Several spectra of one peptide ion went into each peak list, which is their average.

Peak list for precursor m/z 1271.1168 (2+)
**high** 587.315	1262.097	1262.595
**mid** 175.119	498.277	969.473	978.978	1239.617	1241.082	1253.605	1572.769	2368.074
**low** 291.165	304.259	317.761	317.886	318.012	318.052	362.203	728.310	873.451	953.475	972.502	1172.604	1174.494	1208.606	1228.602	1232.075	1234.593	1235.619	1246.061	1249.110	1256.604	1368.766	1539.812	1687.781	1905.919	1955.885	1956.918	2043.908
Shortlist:
* QAQQELRDWNGLGTSVMEVSHR (prob. 0.60)
Peak identities:
* 175.119 = y1
* 498.277 = y4
* 969.473 = b8
* 978.978 = y17^2
* 1262.097 = parent-18^2
* 1262.595 = parent-17^2
* 1572.769 = y14
* 1687.781 = y15
* 1956.918 = y17
* 2043.908 = b18

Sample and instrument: Origin (species): Escherichia coli. Fragmentation type: HCD.